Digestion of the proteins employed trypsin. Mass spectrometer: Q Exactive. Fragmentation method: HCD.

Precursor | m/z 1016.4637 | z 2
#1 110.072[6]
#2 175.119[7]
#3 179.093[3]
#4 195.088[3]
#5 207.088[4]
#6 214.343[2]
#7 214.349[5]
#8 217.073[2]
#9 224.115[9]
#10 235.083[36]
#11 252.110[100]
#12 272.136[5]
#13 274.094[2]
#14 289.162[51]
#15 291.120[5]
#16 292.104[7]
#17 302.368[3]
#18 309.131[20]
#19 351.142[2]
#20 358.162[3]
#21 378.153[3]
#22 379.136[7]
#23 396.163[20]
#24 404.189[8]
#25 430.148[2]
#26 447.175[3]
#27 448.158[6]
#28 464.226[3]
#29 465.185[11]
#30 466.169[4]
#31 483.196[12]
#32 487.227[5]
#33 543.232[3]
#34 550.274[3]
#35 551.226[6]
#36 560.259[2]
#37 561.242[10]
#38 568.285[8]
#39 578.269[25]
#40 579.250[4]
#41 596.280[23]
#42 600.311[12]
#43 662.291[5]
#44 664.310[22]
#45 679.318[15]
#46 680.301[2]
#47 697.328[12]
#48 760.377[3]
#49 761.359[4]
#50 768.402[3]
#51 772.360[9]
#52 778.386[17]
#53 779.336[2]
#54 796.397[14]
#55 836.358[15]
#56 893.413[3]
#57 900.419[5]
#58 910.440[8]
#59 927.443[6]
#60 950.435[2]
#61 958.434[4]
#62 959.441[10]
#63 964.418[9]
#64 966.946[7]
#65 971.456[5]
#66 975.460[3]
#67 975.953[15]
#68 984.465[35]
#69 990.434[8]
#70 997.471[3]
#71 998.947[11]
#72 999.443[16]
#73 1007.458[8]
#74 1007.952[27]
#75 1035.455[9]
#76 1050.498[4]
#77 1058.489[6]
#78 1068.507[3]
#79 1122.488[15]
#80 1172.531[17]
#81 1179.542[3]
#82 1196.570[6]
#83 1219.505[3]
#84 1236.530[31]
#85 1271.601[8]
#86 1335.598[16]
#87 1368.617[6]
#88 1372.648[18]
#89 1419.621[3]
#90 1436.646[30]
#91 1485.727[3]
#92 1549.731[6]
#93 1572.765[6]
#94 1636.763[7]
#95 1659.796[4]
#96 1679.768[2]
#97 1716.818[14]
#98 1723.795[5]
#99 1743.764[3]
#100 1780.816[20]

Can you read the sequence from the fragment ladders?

The precursor at m/z 1016.4637, charge 2+, has a neutral mass of 2030.913 Da.

y-ion series, C-terminus onward, starting at 19.018 (water plus a proton):
y1 175.119: +156.101 = R
y2 289.162: +114.043 = N
y3 404.189: +115.027 = D
y4 551.226: +147.037 = M(+15.99)
y5 664.310: +113.084 = L/I
y6 779.336: +115.026 = D
y7 836.358: +57.022 = G
y8 964.418: +128.060 = Q
y9 1035.455: +71.037 = A
y10 1122.488: +87.033 = S
y11 1236.530: +114.042 = N
y12 1335.598: +99.068 = V
y13 1436.646: +101.048 = T
y14 1549.731: +113.085 = L/I
y15 1636.763: +87.032 = S
y16 1723.795: +87.032 = S
y17 1780.816: +57.021 = G
From the last y ion up to MH+: 251.10 = a gap, perhaps H + N

b ladder, starting at 1.007 for a proton, read from the N-terminus:
b2 252.110: +251.103 = a gap, perhaps H + N
b3 309.131: +57.021 = G
b4 396.163: +87.032 = S
b5 483.196: +87.033 = S
b6 596.280: +113.084 = L/I
b7 697.328: +101.048 = T
b8 796.397: +99.069 = V
b9 910.440: +114.043 = N
b10 997.471: +87.031 = S
b11 1068.507: +71.036 = A
b12 1196.570: +128.063 = Q
b14 1368.617: +172.047 = a gap, perhaps D + G
b 1743.764: +375.147 = an open gap
Step from the last b ion to MH+ less water: 270.15 = a gap, perhaps N + R

Sequence with mass gaps: <gap 251.103>GSSLTVNSAQGDLM[Oxidation]DNR. I and L are not distinguished.

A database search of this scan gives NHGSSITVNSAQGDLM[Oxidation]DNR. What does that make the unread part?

251.103 Da is NH, whose residues add up to 251.102.
Peptide mass: 2030.908 Da (calculated).

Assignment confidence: secure, 99%
Assignments: 175.119 -> y1; 289.162 -> y2; 404.189 -> y3; 551.226 -> y4; 664.310 -> y5; 779.336 -> y6; 836.358 -> y7; 964.418 -> y8; 1035.455 -> y9; 1122.488 -> y10; 1236.530 -> y11; 1335.598 -> y12; 1436.646 -> y13; 1549.731 -> y14; 1636.763 -> y15; 1723.795 -> y16; 1780.816 -> y17; 959.441 -> y18(2+); 252.110 -> b2; 309.131 -> b3; 396.163 -> b4; 483.196 -> b5; 596.280 -> b6; 697.328 -> b7; 796.397 -> b8; 910.440 -> b9; 997.471 -> b10; 1068.507 -> b11; 1196.570 -> b12; 1368.617 -> b14; 1743.764 -> b17; 272.136 -> y2-17; 487.227 -> y4-64; 600.311 -> y5-64; 772.360 -> y7-64; 900.419 -> y8-64; 971.456 -> y9-64; 1058.489 -> y10-64; 1172.531 -> y11-64; 1219.505 -> y11-17; 1271.601 -> y12-64; 1372.648 -> y13-64; 1419.621 -> y13-17; 1485.727 -> y14-64; 1572.765 -> y15-64; 1659.796 -> y16-64; 1716.818 -> y17-64; 927.443 -> y18-64(2+); 950.435 -> y18-18(2+); 235.083 -> b2-17; 291.120 -> b3-18; 292.104 -> b3-17; 378.153 -> b4-18; 379.136 -> b4-17; 465.185 -> b5-18; 466.169 -> b5-17; 578.269 -> b6-18; 579.250 -> b6-17; 679.318 -> b7-18; 680.301 -> b7-17; 778.386 -> b8-18; 893.413 -> b9-17; 1050.498 -> b11-18; 1179.542 -> b12-17; 1679.768 -> b17-64; 224.115 -> a2; 568.285 -> a6; 768.402 -> a8; 984.465 -> precursor-64(2+); 1007.458 -> precursor-18(2+); 1007.952 -> precursor-17(2+); 195.088 -> int HG; 110.072 -> immonium H